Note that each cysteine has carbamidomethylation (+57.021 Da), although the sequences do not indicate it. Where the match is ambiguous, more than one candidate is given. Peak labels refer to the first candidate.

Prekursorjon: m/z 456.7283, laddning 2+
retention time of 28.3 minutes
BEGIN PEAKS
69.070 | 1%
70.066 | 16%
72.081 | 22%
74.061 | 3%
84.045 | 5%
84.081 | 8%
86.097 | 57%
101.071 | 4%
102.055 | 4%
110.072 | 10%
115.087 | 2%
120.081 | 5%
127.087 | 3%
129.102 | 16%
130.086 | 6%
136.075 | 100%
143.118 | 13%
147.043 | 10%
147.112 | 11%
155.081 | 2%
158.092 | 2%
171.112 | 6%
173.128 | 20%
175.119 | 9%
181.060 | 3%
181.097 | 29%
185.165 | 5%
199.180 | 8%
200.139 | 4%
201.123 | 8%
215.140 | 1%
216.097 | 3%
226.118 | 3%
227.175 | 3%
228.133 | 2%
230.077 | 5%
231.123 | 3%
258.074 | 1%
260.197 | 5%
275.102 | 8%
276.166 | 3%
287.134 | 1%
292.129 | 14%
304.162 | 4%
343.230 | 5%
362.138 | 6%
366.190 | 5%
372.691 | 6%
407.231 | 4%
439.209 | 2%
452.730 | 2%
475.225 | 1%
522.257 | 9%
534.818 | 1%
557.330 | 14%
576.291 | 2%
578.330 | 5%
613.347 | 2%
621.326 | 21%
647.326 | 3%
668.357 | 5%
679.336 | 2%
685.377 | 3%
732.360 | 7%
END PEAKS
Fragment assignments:
147.112,y1+
260.197,y2+
407.231,y3+
522.257,y4+
621.326,y5+
292.129,b2+
129.102,y1-H2O+
130.086,y1-NH3+
343.230,y3-CH4SO+
557.330,y5-CH4SO+
732.360,y6-NH3+
366.190,y6-H2O++
275.102,b2-NH3+
200.139,internal QV-CO
228.133,internal QV
362.138,internal VDM(ox)
72.081,Imm-V
84.045,Imm-Q-NH3
84.081,Imm-K-NH3
86.097,Imm-L/I
101.071,Imm-Q
136.075,Imm-Y
Likeliest peptide: YQVDM(ox)IK - 0.99
Mass error: -0.2 ppm; Explained intensity: 60%; Backbone bonds with an ion: 5 of 6; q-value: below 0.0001; Source protein: Inosine-5'-monophosphate dehydrogenase (A0A7M7T9R4); Species: Nasonia vitripennis; Observed mass: 911.442 Da; Residues the ladder does not order: Y1-Q2

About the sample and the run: Source species: Nasonia vitripennis. For digestion, trypsin was used. The experiment used Q Exactive HF as its mass spectrometer.